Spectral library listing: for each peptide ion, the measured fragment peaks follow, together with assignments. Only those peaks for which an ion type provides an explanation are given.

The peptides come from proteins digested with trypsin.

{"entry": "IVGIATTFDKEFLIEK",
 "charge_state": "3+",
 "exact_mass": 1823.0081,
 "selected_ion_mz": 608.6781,
 "mz": [102.055, 120.081, 129.101, 147.113, 185.164, 258.147, 270.183, 276.156, 778.437, 1021.555, 1168.620, 1269.673, 1370.725, 1441.758, 1593.859, 1611.863, 1710.935],
 "intensity": [15, 18, 52, 31, 100, 20, 11, 23, 20, 17, 25, 14, 41, 35, 10, 58, 21],
 "label": ["immonium E", "immonium F", "y1-H2O", "y1", "a2", "y2-H2O", "b3", "y2", "y6", "y8", "y9", "y10", "y11", "y12", "y14-H2O", "y14", "y15"]}
Est. probability: 99%

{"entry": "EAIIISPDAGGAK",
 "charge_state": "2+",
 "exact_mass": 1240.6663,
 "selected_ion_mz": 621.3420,
 "mz": [129.101, 251.117, 275.169, 296.157, 314.173, 332.194, 403.229, 597.295, 615.310, 702.342, 815.426, 928.511],
 "intensity": [100, 5, 3, 7, 28, 6, 15, 3, 36, 58, 57, 31],
 "label": ["y1-H2O", "y6-NH3^2+", "y3", "b3-H2O", "b3", "y4", "y5", "y7-H2O", "y7", "y8", "y9", "y10"]}
Est. probability: 99%

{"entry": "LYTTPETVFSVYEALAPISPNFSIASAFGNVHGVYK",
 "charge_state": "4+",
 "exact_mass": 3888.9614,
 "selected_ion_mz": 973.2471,
 "mz": [120.081, 136.075, 249.160, 277.155, 293.114, 298.176, 364.151, 378.200, 446.204, 461.241, 466.267, 479.255, 574.287, 603.327, 656.340, 788.387, 873.458, 887.452, 1020.527, 1034.511, 1091.561, 1121.551, 1139.568, 1178.597, 1220.621, 1238.630, 1249.633, 1362.715, 1383.686, 1401.702, 1449.749, 1530.740, 1596.816, 1789.899, 1807.915, 1876.927, 1894.947, 2008.025, 2087.069, 2105.079, 2176.117, 2289.207],
 "intensity": [5, 29, 13, 9, 13, 11, 6, 4, 5, 9, 8, 3, 3, 9, 5, 3, 11, 6, 13, 4, 7, 10, 3, 14, 19, 8, 19, 6, 3, 6, 8, 4, 4, 5, 43, 6, 32, 4, 9, 100, 25, 3],
 "label": ["immonium F", "immonium Y", "a2", "b2", "int YE", "int PIS", "int YEA", "b3", "int SPNF", "b4-H2O", "y4", "b4", "int PETVF", "y5", "int PISPNF", "b7-H2O", "y8", "b8-H2O", "y9", "b9-H2O", "y10", "b10-H2O", "b10", "y11", "b11-H2O", "b11", "y12", "y13", "b12-H2O", "b12", "y14", "b13", "y15", "y17-H2O", "y17", "y18-H2O", "y18", "y19", "y20-H2O", "y20", "y21", "y22"]}
Est. probability: 99%

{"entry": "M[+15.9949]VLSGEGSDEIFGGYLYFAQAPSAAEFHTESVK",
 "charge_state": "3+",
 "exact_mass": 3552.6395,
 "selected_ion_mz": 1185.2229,
 "mz": [120.080, 129.102, 136.075, 147.112, 219.115, 247.111, 296.196, 311.138, 347.172, 360.195, 447.226, 563.303, 603.284, 633.290, 700.359, 847.430, 860.413, 1021.435, 1047.495, 1118.542, 1134.496, 1205.588, 1281.585, 1284.605, 1302.633, 1338.585, 1355.657, 1373.671, 1395.615, 1483.723, 1484.709, 1501.724, 1558.684, 1572.771, 1671.776, 1719.832, 2420.167, 3194.483],
 "intensity": [9, 10, 26, 4, 28, 19, 4, 3, 3, 20, 3, 4, 3, 5, 9, 10, 4, 17, 15, 12, 10, 6, 5, 8, 100, 4, 4, 32, 9, 3, 7, 8, 14, 15, 4, 7, 6, 4],
 "label": ["immonium F", "y1-H2O", "immonium Y", "y1", "a2", "b2", "b3-CH4SO", "int YF", "int FAQ", "b3", "b4", "y5", "y11^2+", "b6", "y6", "y7", "y16^2+", "b10", "y9", "y10", "b11", "y11", "b12", "y12-H2O", "y12", "b13", "y13-H2O", "y13", "b14", "y14-H2O", "y14-NH3", "y14", "b15", "y15", "b16", "y16", "y22", "y30"]}
Est. probability: 99%

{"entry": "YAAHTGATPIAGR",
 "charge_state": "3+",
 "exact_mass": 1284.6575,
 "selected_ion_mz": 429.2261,
 "mz": [110.071, 136.076, 158.092, 175.119, 183.149, 211.142, 215.114, 232.140, 235.108, 239.114, 280.142, 286.151, 303.178, 310.151, 367.171, 378.180, 416.262, 443.206, 513.315, 544.253, 601.270, 644.316, 654.296, 672.311, 742.422, 755.350, 962.518],
 "intensity": [16, 44, 4, 10, 18, 5, 4, 5, 6, 3, 3, 4, 52, 3, 4, 2, 35, 5, 100, 4, 6, 5, 7, 17, 5, 11, 5],
 "label": ["immonium H", "immonium Y", "y1-NH3", "y1", "int PI-CO", "int PI", "y2-NH3", "y2", "b2", "int HT", "int AAH", "y3-NH3", "y3", "int AHT", "int AHTG", "b8-H2O^2+", "y4", "b4", "y5", "b5", "b6", "a7", "b7-H2O", "b7", "y8", "b8-H2O", "y10-H2O"]}
Est. probability: 99%